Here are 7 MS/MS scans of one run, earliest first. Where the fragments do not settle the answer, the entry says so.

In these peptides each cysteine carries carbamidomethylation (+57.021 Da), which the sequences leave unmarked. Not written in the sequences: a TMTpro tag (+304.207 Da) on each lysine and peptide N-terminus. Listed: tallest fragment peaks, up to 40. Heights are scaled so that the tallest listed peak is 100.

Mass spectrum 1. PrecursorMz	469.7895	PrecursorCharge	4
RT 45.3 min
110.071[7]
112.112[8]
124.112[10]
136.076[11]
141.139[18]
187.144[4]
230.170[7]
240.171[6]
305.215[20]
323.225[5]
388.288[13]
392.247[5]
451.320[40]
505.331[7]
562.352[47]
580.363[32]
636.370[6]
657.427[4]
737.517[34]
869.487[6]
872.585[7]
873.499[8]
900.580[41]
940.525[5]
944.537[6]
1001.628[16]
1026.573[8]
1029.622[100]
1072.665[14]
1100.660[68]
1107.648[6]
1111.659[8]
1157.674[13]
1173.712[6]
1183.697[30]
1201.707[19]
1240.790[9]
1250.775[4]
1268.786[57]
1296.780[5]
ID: KYEAT[Dehydrated]LEK, probability 45% or KYEATLE[Dehydrated]K, probability 35%
Explained peaks for the leading candidate: 136.076 is immonium Y, 305.215 is tag ion, 451.320 is y(1), 562.352 is y(2)-18, 580.363 is y(2), 737.517 is b(1), 872.585 is a(2), 900.580 is b(2), 1001.628 is a(3), 1029.622 is b(3), 1072.665 is a(4), 1100.660 is b(4), 1183.697 is b(5), 1268.786 is a(6), 1296.780 is b(6)

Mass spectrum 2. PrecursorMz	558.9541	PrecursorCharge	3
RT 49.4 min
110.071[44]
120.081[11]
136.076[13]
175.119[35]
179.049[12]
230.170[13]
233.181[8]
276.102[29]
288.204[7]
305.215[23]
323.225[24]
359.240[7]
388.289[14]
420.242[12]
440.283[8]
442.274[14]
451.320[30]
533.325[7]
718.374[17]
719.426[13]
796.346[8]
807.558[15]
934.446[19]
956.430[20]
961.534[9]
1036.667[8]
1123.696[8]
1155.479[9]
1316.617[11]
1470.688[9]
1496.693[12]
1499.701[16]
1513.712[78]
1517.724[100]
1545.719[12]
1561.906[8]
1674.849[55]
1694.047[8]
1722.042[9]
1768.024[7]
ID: VVTDTDETELAR with a sodium ion in place of a proton (+21.982 Da); the site is not settled, probability 40%
Explained peaks: 175.119 is y(1), 305.215 is tag ion, 359.240 is y(3), 718.374 is y(6), 719.426 is b(4), 956.430 is y(8), 1155.479 is y(10)-17, 1316.617 is b(9), 1674.849 is prec

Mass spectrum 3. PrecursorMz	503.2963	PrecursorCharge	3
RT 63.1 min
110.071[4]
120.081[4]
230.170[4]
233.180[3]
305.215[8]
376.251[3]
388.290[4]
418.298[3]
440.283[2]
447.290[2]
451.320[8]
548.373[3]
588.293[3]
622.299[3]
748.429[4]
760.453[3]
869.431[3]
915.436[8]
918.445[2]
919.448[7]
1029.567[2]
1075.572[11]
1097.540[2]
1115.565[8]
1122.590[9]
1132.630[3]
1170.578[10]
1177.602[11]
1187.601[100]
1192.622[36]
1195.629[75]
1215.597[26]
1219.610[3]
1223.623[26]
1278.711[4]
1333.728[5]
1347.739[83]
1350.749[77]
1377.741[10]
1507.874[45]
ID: not identified

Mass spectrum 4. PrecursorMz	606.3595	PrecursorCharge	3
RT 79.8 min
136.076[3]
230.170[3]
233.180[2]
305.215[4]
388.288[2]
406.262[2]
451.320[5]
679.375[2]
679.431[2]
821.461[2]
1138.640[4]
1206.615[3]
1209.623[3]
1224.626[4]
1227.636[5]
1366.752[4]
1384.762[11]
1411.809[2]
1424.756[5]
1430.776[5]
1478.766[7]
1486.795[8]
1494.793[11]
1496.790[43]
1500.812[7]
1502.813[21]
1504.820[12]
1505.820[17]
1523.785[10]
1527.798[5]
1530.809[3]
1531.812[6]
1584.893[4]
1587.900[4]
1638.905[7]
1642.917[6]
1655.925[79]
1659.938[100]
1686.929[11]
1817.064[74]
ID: unknown

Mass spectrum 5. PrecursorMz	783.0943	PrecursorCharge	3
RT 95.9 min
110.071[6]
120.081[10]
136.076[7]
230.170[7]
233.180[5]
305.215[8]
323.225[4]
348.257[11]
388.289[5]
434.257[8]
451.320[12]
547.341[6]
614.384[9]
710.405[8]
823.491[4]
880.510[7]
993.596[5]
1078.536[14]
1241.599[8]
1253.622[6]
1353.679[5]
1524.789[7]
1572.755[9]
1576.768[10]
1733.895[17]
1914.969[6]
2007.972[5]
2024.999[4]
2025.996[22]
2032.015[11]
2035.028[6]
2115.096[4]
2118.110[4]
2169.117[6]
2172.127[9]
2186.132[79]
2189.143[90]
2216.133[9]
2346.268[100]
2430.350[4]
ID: ELYLGLLYPTEDYK plus a sodium ion in place of a proton (+21.982 Da), site not determined, probability 90%
Explained peaks: 136.076 is immonium Y, 305.215 is tag ion, 434.257 is b(1), 451.320 is y(1), 547.341 is b(2), 614.384 is y(2), 710.405 is b(3), 823.491 is b(4), 880.510 is b(5), 993.596 is b(6), 1078.536 is y(6), 1241.599 is y(7), 1524.789 is y(10), 1733.895 is b(12)

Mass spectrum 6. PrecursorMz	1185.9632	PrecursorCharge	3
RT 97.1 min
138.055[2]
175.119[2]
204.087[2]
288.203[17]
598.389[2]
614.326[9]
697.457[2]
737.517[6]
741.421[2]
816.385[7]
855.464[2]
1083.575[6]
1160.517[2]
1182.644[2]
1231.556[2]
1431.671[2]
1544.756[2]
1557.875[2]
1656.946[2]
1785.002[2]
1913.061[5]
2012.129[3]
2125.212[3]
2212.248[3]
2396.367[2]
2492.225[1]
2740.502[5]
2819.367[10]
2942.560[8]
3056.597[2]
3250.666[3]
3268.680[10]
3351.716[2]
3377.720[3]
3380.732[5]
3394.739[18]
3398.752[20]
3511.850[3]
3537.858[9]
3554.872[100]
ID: KPTETQELVQQVLSLATQDSDNPDLR + a sodium ion in place of a proton (+21.982 Da) (site open), probability 90%
Explained peaks: 175.119 is y(1), 288.203 is y(2), 614.326 is y(5), 737.517 is b(1), 816.385 is y(7), 1160.517 is y(10), 1231.556 is y(11), 1431.671 is y(13), 1544.756 is y(14), 1557.875 is b(8), 1656.946 is b(9), 1785.002 is b(10), 1913.061 is b(11), 2012.129 is b(12), 2125.212 is b(13), 2212.248 is b(14), 2396.367 is b(16), 2492.225 is y(22), 2740.502 is b(19), 2819.367 is y(25), 2942.560 is b(21), 3056.597 is b(22), 3250.666 is b(24)-18, 3268.680 is b(24)

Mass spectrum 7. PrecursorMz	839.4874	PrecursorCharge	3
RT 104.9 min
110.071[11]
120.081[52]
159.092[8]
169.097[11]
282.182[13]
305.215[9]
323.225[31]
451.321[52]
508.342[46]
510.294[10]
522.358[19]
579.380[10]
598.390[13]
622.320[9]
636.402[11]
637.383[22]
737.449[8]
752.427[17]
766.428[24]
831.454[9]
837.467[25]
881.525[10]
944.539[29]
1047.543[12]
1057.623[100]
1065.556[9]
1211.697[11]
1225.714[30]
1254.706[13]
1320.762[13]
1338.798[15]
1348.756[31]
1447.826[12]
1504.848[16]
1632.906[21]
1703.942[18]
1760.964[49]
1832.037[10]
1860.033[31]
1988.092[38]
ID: Q[Ammonia-loss]LSQSLLPAIVELAEDAK, probability 35% or QLSQ[Ammonia-loss]SLLPAIVELAEDAK, probability 35%
Explained peaks for the leading candidate: 169.097 is internal PA, 282.182 is internal LPA, 305.215 is tag ion, 451.321 is y(1), 510.294 is internal PAIVE, 522.358 is y(2), 637.383 is y(3), 766.428 is y(4), 831.454 is b(5), 837.467 is y(5), 944.539 is b(6), 1057.623 is b(7), 1225.714 is b(9), 1338.798 is b(10)

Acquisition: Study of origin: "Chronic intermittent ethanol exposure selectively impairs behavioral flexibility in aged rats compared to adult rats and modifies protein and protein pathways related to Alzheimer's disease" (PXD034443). Sampled organism(s): Rattus norvegicus. Sample conditions: material: hippocampus; time: aged (70 weeks old at start); tmt mix: ethanol gavage and water gavage rats; fraction: 8. Digested with trypsin. MS/MS acquired on Q Exactive HF.